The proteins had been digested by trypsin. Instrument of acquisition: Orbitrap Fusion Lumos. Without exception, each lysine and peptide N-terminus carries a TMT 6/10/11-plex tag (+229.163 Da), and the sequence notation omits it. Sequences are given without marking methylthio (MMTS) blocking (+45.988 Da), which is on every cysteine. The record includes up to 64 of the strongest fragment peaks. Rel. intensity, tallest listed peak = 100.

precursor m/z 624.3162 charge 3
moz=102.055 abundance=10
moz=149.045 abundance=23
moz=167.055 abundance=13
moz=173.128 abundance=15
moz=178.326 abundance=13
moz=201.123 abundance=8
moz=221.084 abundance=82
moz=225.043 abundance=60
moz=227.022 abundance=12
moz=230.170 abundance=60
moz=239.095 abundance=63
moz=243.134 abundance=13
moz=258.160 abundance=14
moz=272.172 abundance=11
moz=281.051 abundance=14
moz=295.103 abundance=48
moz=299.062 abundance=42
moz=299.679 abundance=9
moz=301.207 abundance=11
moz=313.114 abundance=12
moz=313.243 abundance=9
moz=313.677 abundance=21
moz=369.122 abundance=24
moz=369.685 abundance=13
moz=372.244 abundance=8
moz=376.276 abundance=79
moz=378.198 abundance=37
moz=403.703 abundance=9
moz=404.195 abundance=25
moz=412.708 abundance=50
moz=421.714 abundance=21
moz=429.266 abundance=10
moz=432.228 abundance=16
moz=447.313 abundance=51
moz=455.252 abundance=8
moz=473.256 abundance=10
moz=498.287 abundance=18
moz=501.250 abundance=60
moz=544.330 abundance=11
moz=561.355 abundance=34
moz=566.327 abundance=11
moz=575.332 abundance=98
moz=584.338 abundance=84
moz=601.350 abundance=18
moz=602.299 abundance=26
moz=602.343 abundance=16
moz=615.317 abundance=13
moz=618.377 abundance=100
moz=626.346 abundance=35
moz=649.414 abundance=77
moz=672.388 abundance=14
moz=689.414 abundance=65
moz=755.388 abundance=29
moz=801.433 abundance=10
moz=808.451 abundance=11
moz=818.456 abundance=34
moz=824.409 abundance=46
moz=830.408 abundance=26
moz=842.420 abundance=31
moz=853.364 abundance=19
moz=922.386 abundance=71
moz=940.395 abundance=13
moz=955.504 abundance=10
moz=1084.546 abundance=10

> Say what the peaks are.
102.055 [imm E], 230.170 [intact tag], 301.207 [b1], 372.244 [b2], 376.276 [y1], 429.266 [b3], 447.313 [y2], 498.287 [b4-H3PO4], 544.330 [y3-NH3], 561.355 [y3], 601.350 [y4-NH3], 618.377 [y4], 626.346 [b5-H3PO4], 672.388 [y5-NH3], 689.414 [y5], 755.388 [b6-H3PO4], 801.433 [y6-NH3], 818.456 [y6], 842.420 [b7-H3PO4], 853.364 [b6], 922.386 [b7-H2O], 940.395 [b7], 955.504 [b8-H3PO4], 1084.546 [b9-H3PO4]

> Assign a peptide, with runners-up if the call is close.
AAGS(ph)QESLEAGNAK, probability 99%